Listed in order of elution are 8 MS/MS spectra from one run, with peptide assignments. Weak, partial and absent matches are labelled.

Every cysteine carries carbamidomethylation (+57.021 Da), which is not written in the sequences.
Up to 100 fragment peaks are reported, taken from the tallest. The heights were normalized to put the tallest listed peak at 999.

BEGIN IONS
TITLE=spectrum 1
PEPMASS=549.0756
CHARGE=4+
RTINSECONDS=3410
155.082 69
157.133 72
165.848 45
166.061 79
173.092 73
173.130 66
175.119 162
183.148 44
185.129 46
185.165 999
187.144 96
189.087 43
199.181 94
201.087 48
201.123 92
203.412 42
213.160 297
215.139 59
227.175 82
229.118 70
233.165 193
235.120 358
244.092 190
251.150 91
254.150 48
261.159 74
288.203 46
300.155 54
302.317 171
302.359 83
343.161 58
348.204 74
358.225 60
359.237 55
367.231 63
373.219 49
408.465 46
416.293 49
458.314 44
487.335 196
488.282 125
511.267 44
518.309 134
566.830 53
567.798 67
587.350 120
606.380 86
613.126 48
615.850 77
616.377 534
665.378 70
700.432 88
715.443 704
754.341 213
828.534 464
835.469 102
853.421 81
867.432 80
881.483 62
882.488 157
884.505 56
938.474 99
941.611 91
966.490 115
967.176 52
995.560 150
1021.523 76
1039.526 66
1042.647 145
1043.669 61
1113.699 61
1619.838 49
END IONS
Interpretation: IVQRPEQDLATLLVEALRK at M+1 (0.99)
Modified residues: none; Chemical formula: C97H170N28O29; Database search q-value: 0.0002
Fragment matches: {"185.17": "a2", "715.44": "y6", "616.38": "y5", "828.53": "y7", "213.16": "b2", "487.34": "y4", "244.09": "internal QD", "1042.65": "y9", "966.49": "b8", "187.14": "internal TL-CO", "199.18": "internal LL-CO", "201.12": "internal DL-CO", "941.61": "y8", "227.18": "internal LL", "173.09": "internal AT", "157.13": "internal LA-CO", "229.12": "internal DL", "155.08": "internal AT-H2O", "1113.70": "y10", "358.23": "y6 2+", "215.14": "internal TL", "300.16": "internal DLA", "416.29": "y3", "201.09": "internal EA", "185.13": "internal LA"}

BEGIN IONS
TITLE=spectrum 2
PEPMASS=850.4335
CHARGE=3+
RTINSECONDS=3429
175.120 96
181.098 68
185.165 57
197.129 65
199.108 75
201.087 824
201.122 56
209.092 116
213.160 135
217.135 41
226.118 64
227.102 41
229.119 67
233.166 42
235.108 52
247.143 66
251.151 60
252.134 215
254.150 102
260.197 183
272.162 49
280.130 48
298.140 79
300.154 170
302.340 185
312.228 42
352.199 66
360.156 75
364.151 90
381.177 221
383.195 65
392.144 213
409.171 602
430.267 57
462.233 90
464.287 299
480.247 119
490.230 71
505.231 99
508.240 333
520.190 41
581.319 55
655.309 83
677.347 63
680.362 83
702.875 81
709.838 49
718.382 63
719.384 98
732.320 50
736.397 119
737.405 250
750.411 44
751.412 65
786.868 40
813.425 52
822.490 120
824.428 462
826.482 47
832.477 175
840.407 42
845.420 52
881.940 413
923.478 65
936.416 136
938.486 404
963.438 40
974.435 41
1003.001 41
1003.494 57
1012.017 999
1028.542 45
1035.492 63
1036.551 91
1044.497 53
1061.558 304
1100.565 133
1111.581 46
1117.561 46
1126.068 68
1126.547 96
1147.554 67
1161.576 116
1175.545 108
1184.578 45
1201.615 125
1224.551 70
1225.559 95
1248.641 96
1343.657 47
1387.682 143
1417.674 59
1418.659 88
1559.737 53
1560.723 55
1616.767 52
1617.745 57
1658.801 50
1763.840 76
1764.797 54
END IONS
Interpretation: EPAEVFIDGWRPDLSGVTDGFIK at M+1 (0.99)
Modified residues: none; Chemical formula: C117H174N28O36; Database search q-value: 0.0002
Fragment matches: {"1012.02": "y18 2+", "201.09": "internal AE", "409.17": "b4-H2O", "824.43": "y15 2+", "881.94": "y16 2+", "938.49": "y17 2+", "508.24": "b5-H2O", "1061.56": "y19 2+", "464.29": "y4", "260.20": "y2", "300.15": "internal AEV", "1201.62": "y22-NH3 2+", "1161.58": "y21 2+", "209.09": "b2-H2O", "1248.64": "y12", "1036.55": "y10", "655.31": "b6-H2O", "680.36": "y6", "702.88": "y13 2+", "298.14": "b3", "199.11": "a2", "1126.07": "y20 2+", "229.12": "internal EV", "247.14": "internal VF", "923.48": "y9", "1003.49": "y18-NH3 2+", "201.12": "internal LS", "280.13": "b3-H2O", "1117.56": "y20-NH3 2+", "227.10": "b2", "1003.00": "y18-H2O 2+"}

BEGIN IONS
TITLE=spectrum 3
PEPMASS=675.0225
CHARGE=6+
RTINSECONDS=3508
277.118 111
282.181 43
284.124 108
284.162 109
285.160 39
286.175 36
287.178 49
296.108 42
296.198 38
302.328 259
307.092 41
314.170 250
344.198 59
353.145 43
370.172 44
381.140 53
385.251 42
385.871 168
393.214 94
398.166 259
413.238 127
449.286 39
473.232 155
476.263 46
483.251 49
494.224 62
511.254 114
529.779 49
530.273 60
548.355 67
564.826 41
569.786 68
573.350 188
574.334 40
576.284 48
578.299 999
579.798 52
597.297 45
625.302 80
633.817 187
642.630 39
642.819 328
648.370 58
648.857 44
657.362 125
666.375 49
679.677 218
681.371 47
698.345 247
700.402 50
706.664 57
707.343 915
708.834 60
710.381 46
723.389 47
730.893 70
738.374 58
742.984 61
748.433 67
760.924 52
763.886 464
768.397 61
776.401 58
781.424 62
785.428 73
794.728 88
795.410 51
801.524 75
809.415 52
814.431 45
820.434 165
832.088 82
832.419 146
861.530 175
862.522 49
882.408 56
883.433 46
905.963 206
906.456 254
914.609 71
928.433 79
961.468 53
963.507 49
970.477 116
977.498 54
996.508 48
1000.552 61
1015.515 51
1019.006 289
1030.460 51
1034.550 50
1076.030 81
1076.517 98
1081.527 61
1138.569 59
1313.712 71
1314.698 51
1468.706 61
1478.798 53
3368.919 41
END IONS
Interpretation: AEIVVVHLPQGTSFLTSLNPEGNLLEEPICPDELRR at M+2 (0.95)
Modified residues: only the fixed ones; Chemical formula: C178H288N48O57S; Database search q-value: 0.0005
Fragment matches: {"578.30": "y9 2+", "707.34": "y11 2+", "763.89": "y12 2+", "642.82": "y10 2+", "1019.01": "y17 2+", "398.17": "internal NPEG", "314.17": "b3", "698.35": "y11-H2O 2+", "679.68": "y17 3+", "905.96": "y15 2+", "573.35": "y4", "633.82": "y10-H2O 2+", "861.53": "b8", "385.87": "y9 3+", "820.43": "y13 2+", "473.23": "y7 2+", "413.24": "b4", "657.36": "b13-H2O 2+", "970.48": "y16 2+", "511.25": "internal PEGNL", "284.12": "internal PEG", "393.21": "y6 2+", "1076.03": "y18 2+", "928.43": "y7-NH3", "785.43": "y6", "1313.71": "b13-H2O", "730.89": "b14-H2O 2+", "569.79": "y9-NH3 2+", "748.43": "b7", "768.40": "y6-NH3", "1138.57": "y9-NH3", "1478.80": "b14", "961.47": "y16-H2O 2+", "1314.70": "b13-NH3", "666.38": "b13 2+", "529.78": "y8 2+", "287.18": "y4 2+", "476.26": "internal HLPQ", "449.29": "internal VVHL", "286.18": "a3"}

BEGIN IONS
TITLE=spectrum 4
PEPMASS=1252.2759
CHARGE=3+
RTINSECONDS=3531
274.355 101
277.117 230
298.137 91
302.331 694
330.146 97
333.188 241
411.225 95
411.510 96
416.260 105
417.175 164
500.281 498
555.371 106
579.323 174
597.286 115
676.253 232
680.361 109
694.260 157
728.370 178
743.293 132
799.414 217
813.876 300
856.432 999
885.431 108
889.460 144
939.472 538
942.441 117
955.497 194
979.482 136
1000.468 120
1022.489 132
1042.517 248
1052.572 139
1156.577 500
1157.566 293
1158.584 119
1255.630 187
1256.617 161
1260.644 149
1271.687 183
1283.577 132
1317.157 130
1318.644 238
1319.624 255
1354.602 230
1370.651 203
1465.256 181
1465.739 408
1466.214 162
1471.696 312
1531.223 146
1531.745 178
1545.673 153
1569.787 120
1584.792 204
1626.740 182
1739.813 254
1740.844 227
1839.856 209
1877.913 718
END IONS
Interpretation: DDQGGVSLLHNFASNAIVNSELTDVNSVGGYYQLR at M+2 (0.75); or DDQGGVSLLHNFASNAIVN[Deamidated]SELTDVNSVGGYYQLR at M+1 (0.15)
The extra dalton could be deamidation or an isotope peak.
Fragment matches under the best match: {"856.43": "y7", "1156.58": "y10", "1471.70": "y13", "813.88": "b16 2+", "1739.81": "b17", "1042.52": "y9", "799.41": "y6", "1584.79": "y14", "1370.65": "y12", "955.50": "y8", "1255.63": "y11", "1626.74": "b16", "579.32": "y4", "1022.49": "b10", "1283.58": "b12", "885.43": "b9", "416.26": "y3"}

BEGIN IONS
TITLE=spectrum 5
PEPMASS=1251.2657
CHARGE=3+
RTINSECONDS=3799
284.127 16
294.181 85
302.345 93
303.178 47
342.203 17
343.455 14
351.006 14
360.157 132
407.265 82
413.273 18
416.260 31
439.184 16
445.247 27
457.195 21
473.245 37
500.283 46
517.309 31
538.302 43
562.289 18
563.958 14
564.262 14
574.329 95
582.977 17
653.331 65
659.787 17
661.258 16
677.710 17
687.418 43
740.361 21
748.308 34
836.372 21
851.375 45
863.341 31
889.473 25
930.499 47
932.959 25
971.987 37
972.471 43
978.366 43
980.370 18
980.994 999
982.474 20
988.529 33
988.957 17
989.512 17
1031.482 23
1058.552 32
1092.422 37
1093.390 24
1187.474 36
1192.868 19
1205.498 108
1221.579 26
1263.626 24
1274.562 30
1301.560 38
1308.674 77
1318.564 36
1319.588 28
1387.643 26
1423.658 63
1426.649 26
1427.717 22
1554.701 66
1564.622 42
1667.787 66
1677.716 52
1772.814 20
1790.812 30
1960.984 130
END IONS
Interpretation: MDLIPEETYQDDNLIPPVIMDSYQNELGTIQR at M+1 (0.99)
Modified residues: none; Chemical formula: C163H256N40O57S2; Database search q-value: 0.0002
Fragment matches: {"980.99": "y17 2+", "360.16": "b3", "1960.98": "y17", "574.33": "y5", "294.18": "internal PPV", "407.27": "internal IPPV", "1308.67": "y11", "1667.79": "y14", "1554.70": "y13", "653.33": "internal PPVIMD", "1423.66": "y12", "1677.72": "b14", "303.18": "y2", "930.50": "y8", "500.28": "y4-NH3", "972.47": "y17-NH3 2+", "687.42": "y6", "538.30": "internal PPVIM", "1564.62": "b13", "971.99": "y17-H2O 2+", "473.25": "b4", "1318.56": "b11-NH3", "748.31": "internal PEETYQ", "1058.55": "y9", "517.31": "y4", "416.26": "y3", "1790.81": "b15", "445.25": "a4", "457.20": "internal PEET", "1772.81": "b15-H2O", "342.20": "internal DLI"}

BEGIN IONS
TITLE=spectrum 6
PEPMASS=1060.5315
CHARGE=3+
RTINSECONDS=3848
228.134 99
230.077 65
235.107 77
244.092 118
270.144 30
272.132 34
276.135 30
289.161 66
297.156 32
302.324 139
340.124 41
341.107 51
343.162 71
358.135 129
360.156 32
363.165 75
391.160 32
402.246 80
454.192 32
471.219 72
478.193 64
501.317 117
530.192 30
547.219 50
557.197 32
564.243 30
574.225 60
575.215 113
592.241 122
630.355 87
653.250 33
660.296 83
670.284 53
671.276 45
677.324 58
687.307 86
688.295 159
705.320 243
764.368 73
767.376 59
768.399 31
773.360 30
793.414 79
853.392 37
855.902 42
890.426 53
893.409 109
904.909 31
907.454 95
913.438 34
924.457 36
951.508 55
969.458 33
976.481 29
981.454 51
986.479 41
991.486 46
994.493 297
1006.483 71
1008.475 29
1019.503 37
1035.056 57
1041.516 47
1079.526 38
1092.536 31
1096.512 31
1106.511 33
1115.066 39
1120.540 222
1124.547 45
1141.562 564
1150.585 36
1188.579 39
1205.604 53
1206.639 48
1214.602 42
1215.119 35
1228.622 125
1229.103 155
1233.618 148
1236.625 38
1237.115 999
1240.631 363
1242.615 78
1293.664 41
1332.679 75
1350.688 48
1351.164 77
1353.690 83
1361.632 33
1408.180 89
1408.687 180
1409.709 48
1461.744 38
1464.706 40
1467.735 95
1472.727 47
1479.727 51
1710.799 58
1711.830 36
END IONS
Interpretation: SFQDNIPFFTRDEINIVFSNYEVLNR at M+2 (0.99)
Modified residues: none; Chemical formula: C145H213N37O44; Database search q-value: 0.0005; Protein match: EF-hand domain-containing protein (QR46_1196, A0A132NXH0); Position in protein: 51-76
Fragment matches: {"1237.12": "y20 2+", "1141.56": "y9", "1240.63": "y10", "994.49": "y8", "705.32": "b6", "1408.69": "y23 2+ iso1", "688.30": "b6-NH3", "358.14": "internal QDN", "1228.62": "y20-NH3 2+", "592.24": "b5", "244.09": "internal QD", "501.32": "y4", "575.22": "b5-NH3", "228.13": "internal NI", "1467.74": "y12", "907.45": "y7", "1408.18": "y23 2+", "630.36": "y5", "687.31": "b6-H2O", "1353.69": "y11", "402.25": "y3", "793.41": "y6", "235.11": "b2", "363.17": "b3", "764.37": "internal PFFTRD", "471.22": "internal QDNI", "343.16": "internal DNI", "289.16": "y2", "230.08": "internal DN", "478.19": "b4", "574.23": "b5-H2O", "677.32": "b11 2+", "1710.80": "b14", "890.43": "y7-NH3", "1350.69": "y22 2+", "1041.52": "y17 2+", "1124.55": "y9-NH3", "855.90": "b14 2+", "1293.66": "y21 2+", "1115.07": "y18 2+", "272.13": "y2-NH3", "969.46": "b16 2+", "391.16": "internal FQD", "1092.54": "b18 2+", "1096.51": "b9", "276.14": "internal FQ", "564.24": "a5", "976.48": "y8-H2O"}

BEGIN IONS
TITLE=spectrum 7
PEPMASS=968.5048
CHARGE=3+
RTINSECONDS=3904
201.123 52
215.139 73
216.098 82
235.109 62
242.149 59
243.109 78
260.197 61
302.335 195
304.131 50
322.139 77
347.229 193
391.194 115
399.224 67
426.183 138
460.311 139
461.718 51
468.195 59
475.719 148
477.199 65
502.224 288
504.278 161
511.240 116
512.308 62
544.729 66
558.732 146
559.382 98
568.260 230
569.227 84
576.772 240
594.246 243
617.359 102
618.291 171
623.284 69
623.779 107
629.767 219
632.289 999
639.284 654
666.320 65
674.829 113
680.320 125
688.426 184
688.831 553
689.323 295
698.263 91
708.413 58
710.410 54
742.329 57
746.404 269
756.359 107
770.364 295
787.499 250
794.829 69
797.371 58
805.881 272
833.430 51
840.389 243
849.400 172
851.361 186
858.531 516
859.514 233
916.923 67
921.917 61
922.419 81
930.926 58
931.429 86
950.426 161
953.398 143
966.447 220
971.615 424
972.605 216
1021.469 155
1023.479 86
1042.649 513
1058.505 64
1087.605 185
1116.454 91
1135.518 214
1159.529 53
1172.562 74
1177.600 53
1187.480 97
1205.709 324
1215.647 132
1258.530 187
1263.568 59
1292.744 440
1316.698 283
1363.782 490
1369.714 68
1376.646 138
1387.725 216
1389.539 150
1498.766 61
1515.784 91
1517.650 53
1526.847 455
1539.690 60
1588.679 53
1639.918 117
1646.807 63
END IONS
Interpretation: TREDHPDVANQLYASYAIAVEVLSLK at M+1 (0.99)
Modified residues: none; Chemical formula: C129H204N34O42; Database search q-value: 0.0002; Protein match: Vacuolar ATP synthase subunit B (QR46_0566, A0A132NZ60); Position in protein: 390-415
Fragment matches: {"632.29": "b11 2+", "639.28": "b5", "688.83": "b12 2+", "858.53": "y8", "1042.65": "y10", "1363.78": "y13", "1526.85": "y14", "1292.74": "y12", "971.62": "y9", "1205.71": "y11", "770.36": "b13 2+", "502.22": "b4", "805.88": "b14 2+", "787.50": "y7", "840.39": "b15-H2O 2+", "568.26": "b10 2+", "966.45": "b17 2+", "1135.52": "b10", "347.23": "y3", "851.36": "b7", "688.43": "y6", "849.40": "b15 2+", "950.43": "b8", "1021.47": "b9", "475.72": "b8 2+", "460.31": "y4", "1376.65": "b12", "426.18": "b7 2+", "680.32": "b12-NH3 2+", "1639.92": "y15", "511.24": "b9 2+", "623.78": "b11-NH3 2+", "559.38": "y5", "931.43": "b16 2+ iso1", "922.42": "b16-NH3 2+", "243.11": "internal NQ", "322.14": "internal YAS", "1172.56": "b21 2+", "623.28": "b11-H2O 2+", "399.22": "internal AVEV", "1058.51": "b19 2+", "235.11": "internal YA", "260.20": "y2", "921.92": "b16-H2O 2+", "1263.57": "b11", "242.15": "internal QL", "797.37": "b14-NH3 2+", "930.93": "b16 2+", "201.12": "internal LS", "304.13": "internal YAS-H2O"}

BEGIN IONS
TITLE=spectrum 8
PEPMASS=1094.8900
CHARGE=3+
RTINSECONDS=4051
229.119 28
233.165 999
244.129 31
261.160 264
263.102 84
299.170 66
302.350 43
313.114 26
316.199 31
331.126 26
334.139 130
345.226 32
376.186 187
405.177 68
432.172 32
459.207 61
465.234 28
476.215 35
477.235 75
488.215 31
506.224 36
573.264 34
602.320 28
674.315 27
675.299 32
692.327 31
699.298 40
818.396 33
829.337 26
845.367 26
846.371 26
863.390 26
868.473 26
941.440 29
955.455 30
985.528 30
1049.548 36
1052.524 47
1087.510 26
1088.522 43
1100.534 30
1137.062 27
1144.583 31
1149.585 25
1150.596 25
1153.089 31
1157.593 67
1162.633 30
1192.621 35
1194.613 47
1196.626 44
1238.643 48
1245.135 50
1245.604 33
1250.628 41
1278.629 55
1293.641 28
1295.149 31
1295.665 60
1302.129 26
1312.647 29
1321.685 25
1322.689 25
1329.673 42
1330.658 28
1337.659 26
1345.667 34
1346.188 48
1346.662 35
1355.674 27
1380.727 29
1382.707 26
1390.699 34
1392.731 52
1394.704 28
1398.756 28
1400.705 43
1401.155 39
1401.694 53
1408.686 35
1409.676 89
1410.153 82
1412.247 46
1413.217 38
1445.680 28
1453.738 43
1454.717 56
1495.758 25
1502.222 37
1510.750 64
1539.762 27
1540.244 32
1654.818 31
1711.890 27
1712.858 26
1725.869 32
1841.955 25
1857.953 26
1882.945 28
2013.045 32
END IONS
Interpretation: FIDTNTNGIEYGVTELDKLHAQITAAFDAL at M+2 (0.90)
Modified residues: none; Chemical formula: C147H226N36O49; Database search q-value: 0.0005; Protein match: H(+)-transporting two-sector ATPase (QR46_3906, A0A132NQY7); Position in protein: 645-674
Fragment matches: {"233.17": "a2", "261.16": "b2", "376.19": "b3", "334.14": "internal AFD", "263.10": "internal FD", "477.24": "b4", "405.18": "internal AAFD", "1157.59": "y11", "1510.75": "y28 2+", "459.21": "internal TELD", "1278.63": "b23-NH3 2+", "1088.52": "p-NH3 3+", "1502.22": "y28-NH3 2+", "1408.69": "b26 2+", "1345.67": "y25 2+", "573.26": "b5-H2O", "2013.05": "y19", "432.17": "internal DTNT", "675.30": "b6-NH3", "692.33": "b6", "1153.09": "y21 2+", "244.13": "internal DK", "1144.58": "y21-NH3 2+", "1295.15": "y24 2+", "229.12": "internal ID", "1398.76": "y13", "465.23": "y4", "674.32": "b6-H2O", "1539.76": "b28 2+", "331.13": "internal DTN", "846.37": "b8-NH3", "1337.66": "b24 2+", "845.37": "b8-H2O", "313.11": "internal DTN-H2O", "863.39": "b8", "1087.51": "b10-H2O"}

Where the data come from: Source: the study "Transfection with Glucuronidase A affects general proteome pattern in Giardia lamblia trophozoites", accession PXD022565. The material is from Giardia duodenalis assemblage B. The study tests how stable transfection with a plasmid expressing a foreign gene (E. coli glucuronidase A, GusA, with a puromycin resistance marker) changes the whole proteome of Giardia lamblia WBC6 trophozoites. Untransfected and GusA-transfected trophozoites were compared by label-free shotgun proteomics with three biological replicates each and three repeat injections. The digestion used trypsin. Instrument: Q Exactive HF; fragmentation: HCD.